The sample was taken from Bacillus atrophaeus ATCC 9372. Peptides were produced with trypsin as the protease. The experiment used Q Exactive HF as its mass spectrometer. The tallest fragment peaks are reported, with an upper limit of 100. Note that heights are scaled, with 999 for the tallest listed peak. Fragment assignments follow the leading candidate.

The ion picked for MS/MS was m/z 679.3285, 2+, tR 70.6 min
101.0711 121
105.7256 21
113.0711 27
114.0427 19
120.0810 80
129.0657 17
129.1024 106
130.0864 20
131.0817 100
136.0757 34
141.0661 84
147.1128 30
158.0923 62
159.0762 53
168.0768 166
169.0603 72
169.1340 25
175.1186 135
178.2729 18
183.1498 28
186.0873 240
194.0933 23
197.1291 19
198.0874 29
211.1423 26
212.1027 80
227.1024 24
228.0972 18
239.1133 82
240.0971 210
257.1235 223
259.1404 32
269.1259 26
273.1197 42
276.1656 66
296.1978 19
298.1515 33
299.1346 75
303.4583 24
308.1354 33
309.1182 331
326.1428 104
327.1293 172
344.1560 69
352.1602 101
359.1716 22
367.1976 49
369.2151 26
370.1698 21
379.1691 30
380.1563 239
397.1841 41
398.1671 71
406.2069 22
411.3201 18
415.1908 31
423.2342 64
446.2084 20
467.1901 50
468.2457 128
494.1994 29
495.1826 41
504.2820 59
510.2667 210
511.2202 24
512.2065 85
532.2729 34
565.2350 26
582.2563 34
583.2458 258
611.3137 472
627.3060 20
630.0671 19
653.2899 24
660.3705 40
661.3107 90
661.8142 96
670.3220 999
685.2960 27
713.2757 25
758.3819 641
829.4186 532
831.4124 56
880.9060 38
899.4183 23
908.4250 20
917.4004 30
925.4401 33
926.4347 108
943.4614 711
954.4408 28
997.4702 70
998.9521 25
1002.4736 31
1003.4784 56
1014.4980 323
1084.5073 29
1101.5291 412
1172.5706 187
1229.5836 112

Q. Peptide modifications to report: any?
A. The answer is no.

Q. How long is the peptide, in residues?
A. It has 13 residues.

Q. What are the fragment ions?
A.
ion	m/z
a(1)	101.0711
immonium F	120.0810
GA internal	129.0657
AS-CO internal	131.0817
AS-H2O internal	141.0661
a(2)	158.0923
AS internal	159.0762
b(2)-H2O	168.0768
b(2)-NH3	169.0603
y(1)	175.1186
b(2)	186.0873
b(3)-H2O	239.1133
b(3)-NH3	240.0971
b(3)	257.1235
y(2)-NH3	259.1404
SAN internal	273.1197
y(2)	276.1656
b(4)-H2O	326.1428
b(4)-NH3	327.1293
b(4)	344.1560
b(5)-H2O	397.1841
b(5)-NH3	398.1671
y(3)-NH3	406.2069
b(5)	415.1908
y(3)	423.2342
y(4)	510.2667
b(6)-H2O	511.2202
b(6)-NH3	512.2065
b(7)-H2O	582.2563
b(7)-NH3	583.2458
y(5)	611.3137
prec-H2O 2+	670.3220
y(6)	758.3819
y(7)	829.4186
y(8)-NH3	926.4347
y(8)	943.4614
y(9)-NH3	997.4702
y(9)	1014.4980
y(10)-NH3	1084.5073
y(10)	1101.5291
y(11)	1172.5706
y(12)	1229.5836

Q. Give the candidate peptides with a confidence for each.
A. QGASANAFTSFTR
Chance of being right: 99%
Alternative assignments: nothing close

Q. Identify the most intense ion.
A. For m/z 670.3220, the assignment is prec-H2O 2+: the whole peptide after loss of water.